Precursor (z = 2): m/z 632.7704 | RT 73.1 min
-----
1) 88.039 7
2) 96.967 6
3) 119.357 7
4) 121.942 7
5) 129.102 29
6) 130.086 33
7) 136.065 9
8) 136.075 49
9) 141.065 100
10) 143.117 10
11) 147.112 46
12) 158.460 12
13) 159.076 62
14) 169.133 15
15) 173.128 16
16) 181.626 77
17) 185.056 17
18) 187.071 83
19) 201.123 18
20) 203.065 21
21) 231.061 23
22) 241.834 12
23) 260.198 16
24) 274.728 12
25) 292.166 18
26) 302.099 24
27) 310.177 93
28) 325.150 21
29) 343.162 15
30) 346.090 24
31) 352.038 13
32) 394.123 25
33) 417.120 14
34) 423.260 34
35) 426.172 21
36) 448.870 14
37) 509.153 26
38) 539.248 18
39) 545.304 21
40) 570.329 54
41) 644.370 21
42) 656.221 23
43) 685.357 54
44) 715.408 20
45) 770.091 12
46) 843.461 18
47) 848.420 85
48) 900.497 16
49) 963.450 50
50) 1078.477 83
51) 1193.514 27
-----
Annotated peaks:
ion	m/z
imm(D)	88.039
y1-H2O+	129.102
y1-NH3+	130.086
imm(Y)	136.075
y1+	147.112
a2+	159.076
b2+	187.071
DD-CO internal	203.065
DD internal	231.061
y2-H2O+	292.166
b3+	302.099
y2+	310.177
DDD internal	346.090
DDY internal	394.123
b4+	417.120
y3+	423.260
DDDY internal	509.153
YDFL internal	539.248
y4+	570.329
y5+	685.357
y6+	848.420
y7+	963.450
y8+	1078.477
y9+	1193.514
Top hit: ADDDYDFLYK
Probability: 0.99
Other contenders: none in contention
Modified residues: none; Formula: C58H77N11O21; Mass error: -2.6 ppm; Explained intensity: 64%; Bonds covered: 9 of 9; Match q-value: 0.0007; Protein match: Ras-related protein RABA1g (RABA1G, Q9LK99); Stretches of unproven order: none

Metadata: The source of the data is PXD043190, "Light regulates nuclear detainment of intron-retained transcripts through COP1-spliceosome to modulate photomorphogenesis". Species of origin: Arabidopsis thaliana. The proteins underwent trypsin digestion. Acquisition: HCD on Orbitrap Fusion.